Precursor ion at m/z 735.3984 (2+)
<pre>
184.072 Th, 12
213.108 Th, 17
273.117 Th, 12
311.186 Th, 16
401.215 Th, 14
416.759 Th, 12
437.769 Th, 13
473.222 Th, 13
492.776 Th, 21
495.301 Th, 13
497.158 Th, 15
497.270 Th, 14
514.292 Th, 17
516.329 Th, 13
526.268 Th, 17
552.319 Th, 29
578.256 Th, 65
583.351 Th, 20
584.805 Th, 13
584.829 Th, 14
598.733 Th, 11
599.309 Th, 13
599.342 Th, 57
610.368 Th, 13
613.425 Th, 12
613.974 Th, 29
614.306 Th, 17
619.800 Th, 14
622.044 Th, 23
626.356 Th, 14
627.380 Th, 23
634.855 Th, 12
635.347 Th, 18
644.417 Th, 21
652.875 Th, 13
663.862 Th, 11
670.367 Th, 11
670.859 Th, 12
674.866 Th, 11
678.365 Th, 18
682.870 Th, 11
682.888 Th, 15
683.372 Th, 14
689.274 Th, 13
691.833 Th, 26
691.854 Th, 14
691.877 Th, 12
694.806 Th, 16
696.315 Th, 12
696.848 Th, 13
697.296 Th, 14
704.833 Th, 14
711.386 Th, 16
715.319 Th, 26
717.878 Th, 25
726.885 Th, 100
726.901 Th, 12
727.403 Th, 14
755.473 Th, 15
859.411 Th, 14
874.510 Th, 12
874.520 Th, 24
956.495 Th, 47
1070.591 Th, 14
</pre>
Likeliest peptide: NSAKIIKHPNFNS
Chance of being right: 99%
Calculated monoisotopic mass: 1468.7787 Da | Matched intensity: 47% | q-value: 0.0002
What each peak is:
184.072 → b2-H2O
273.117 → b3
401.215 → b4
437.769 → b8-H2O++
495.301 → b9++
497.270 → b5-NH3
514.292 → b5
552.319 → b10++
578.256 → y5
599.342 → y10++
626.356 → y11-NH3++
627.380 → b6
634.855 → y11++
678.365 → y12++
682.870 → b12++
683.372 → b12++ isotope
697.296 → y6-H2O
715.319 → y6
726.885 → precursor-NH3++
755.473 → b7
874.520 → b8-H2O
956.495 → y8

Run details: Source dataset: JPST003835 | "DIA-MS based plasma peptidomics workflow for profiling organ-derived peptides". The sample comes from Mus musculus. The sample: material: pancreas; extract: endogenous peptide extract. No enzymatic digestion preceded the measurement of these peptides. MS used: timsTOF HT.